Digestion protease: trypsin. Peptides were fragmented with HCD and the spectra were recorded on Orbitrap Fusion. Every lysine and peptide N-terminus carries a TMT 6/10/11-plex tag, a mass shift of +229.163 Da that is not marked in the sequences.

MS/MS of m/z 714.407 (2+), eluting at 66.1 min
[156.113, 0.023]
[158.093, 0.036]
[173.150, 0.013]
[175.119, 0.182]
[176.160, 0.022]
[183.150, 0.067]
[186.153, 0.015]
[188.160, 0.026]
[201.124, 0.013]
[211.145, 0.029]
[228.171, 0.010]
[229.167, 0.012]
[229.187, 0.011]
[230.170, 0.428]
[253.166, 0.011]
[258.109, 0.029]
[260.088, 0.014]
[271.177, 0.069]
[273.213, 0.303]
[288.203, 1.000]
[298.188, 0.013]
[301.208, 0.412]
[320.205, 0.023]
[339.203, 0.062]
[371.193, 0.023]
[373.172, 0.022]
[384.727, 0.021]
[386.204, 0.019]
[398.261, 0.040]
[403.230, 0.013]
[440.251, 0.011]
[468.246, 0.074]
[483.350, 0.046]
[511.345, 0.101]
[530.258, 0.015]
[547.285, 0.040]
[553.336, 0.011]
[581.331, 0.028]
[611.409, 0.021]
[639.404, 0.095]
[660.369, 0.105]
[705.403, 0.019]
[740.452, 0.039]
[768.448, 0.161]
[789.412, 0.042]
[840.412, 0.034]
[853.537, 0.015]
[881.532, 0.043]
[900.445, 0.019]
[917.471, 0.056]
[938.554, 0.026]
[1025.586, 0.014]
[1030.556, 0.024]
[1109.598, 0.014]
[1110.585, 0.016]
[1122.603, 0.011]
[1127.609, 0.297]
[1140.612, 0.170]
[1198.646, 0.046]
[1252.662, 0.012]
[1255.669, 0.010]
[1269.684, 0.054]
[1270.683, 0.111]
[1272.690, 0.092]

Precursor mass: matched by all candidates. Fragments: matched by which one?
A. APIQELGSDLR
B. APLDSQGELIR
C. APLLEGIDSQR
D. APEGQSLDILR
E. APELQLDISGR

Candidate A.

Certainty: 0.99
Interpreted peaks: 288.203 -> y2; 230.170 -> cleaved tag; 301.208 -> b1; 273.213 -> a1; 1127.609 -> y10; 175.119 -> y1; 1140.612 -> b9; 768.448 -> b5; 660.369 -> y6; 511.345 -> b3; 639.404 -> b4; 468.246 -> int(PIQE); 271.177 -> y2-NH3; 183.150 -> int(PI-CO); 339.203 -> int(PIQ); 917.471 -> y8; 483.350 -> a3; 881.532 -> b6; 789.412 -> y7; 547.285 -> y5; 398.261 -> b2; 740.452 -> a5; 158.093 -> y1-NH3; 211.145 -> int(PI); 258.109 -> int(QE); 581.331 -> int(PIQEL); 938.554 -> b7; 1030.556 -> y9; 371.193 -> int(IQE); 373.172 -> int(LGSD); 611.409 -> a4; 705.403 -> p-H2O^2+; 386.204 -> y3-NH3; 900.445 -> y8-NH3; 1110.585 -> y10-NH3; 530.258 -> y5-NH3; 853.537 -> a6; 1025.586 -> b8; 1109.598 -> y10-H2O; 260.088 -> int(GSD); 403.230 -> y3; 1122.603 -> b9-H2O